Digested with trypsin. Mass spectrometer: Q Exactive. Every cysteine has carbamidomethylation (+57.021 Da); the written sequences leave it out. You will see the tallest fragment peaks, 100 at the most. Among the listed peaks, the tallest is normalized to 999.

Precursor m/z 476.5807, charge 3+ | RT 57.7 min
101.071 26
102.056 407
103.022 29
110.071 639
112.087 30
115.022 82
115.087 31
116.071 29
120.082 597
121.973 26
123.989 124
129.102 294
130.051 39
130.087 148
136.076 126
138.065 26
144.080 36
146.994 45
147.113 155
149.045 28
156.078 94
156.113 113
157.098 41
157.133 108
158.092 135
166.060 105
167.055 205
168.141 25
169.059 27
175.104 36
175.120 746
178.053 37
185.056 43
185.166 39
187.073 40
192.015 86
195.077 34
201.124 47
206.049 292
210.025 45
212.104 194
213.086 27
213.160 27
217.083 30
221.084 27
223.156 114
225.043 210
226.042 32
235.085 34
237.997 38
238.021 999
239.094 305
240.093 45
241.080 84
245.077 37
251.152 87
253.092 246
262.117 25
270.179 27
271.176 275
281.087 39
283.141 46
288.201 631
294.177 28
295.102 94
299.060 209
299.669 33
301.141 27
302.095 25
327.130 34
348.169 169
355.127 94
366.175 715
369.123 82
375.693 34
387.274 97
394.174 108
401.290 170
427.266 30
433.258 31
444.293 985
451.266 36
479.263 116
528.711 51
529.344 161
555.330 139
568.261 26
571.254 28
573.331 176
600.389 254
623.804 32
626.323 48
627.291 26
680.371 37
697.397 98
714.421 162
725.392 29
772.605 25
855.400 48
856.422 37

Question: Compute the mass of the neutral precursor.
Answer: 1426.720 Da, which is the difference m/z − 1.00728 multiplied by 3.

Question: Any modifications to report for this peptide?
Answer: No reportable modification.

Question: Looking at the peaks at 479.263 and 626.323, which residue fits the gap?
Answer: The residue mass of phenylalanine (F) is 147.068, which matches the gap of 147.060.

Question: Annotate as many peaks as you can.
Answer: {"102.056": "imm(E)", "110.071": "imm(H)", "112.087": "imm(R-NH3)", "120.082": "imm(F)", "129.102": "internal-GV-CO", "157.098": "internal-GV", "158.092": "y1-NH3", "169.059": "internal-EG-H2O", "175.120": "y1", "185.166": "internal-VL-CO", "187.073": "internal-EG", "201.124": "a2", "213.160": "internal-VL", "217.083": "internal-DE-CO", "223.156": "internal-HI-CO", "245.077": "internal-DE", "251.152": "internal-HI", "253.092": "internal-DH", "262.117": "internal-FN", "270.179": "internal-GVL", "271.176": "y2-NH3", "288.201": "y2", "348.169": "b3-H2O", "366.175": "b3", "387.274": "y3", "427.266": "y4-NH3", "444.293": "y4", "451.266": "a4", "479.263": "b4", "555.330": "y5-H2O", "573.331": "y5", "626.323": "b5", "855.400": "b7"}

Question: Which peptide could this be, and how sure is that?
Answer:
1. LDHIFNDEGVLR | 99%

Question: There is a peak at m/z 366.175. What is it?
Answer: mz=366.175; ion=b3; description=the first 3 residues (LDH), charge 1+

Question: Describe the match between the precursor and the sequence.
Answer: Theoretical m/z = 476.5808, thus error = -0.1 ppm.